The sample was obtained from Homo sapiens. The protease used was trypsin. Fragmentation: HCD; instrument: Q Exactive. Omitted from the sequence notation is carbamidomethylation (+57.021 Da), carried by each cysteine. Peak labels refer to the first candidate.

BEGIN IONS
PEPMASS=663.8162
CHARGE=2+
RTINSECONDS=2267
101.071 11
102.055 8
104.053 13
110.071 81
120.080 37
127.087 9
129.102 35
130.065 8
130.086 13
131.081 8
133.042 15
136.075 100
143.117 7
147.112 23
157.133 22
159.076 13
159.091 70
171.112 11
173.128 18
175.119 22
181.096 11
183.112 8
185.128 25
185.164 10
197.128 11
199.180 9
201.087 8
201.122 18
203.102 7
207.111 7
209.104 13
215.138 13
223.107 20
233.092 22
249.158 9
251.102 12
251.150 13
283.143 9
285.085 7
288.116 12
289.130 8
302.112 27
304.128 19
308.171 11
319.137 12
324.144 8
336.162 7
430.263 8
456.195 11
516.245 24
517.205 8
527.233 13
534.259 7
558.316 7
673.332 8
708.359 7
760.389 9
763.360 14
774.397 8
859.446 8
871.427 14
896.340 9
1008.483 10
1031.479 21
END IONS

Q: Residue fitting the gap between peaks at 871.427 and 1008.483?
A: With a residue mass of 137.059, histidine (H) matches the gap of 137.056.

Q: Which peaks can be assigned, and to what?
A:
319.137: y2+ +WN
456.195: y3+ +H
527.233: y4+ +A
763.360: y6+ +HV
251.102: b2+ +YS
871.427: b8+
1008.483: b9+ +H
302.112: y2-NH3+
233.092: b2-H2O+
304.128: b3-H2O+
223.107: a2+
131.081: int(SA-CO)
143.117: int(VA-CO)
159.076: int(SA)
171.112: int(VA)
201.087: int(AE)
209.104: int(AH)
251.150: int(LH)
288.116: int(SAE)
308.171: int(HVA)
324.144: int(HW)
102.055: Imm-E
110.071: Imm-H
136.075: Imm-Y
159.091: Imm-W

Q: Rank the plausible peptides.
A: YSAELHVAHWN [confident, 99%]

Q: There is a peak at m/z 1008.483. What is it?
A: The peak at m/z 1008.483 is b9+: the first 9 residues (YSAELHVAH), charge 1+.

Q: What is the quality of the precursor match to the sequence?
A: The m/z should be 663.8149 in theory, so the error is +1.9 ppm.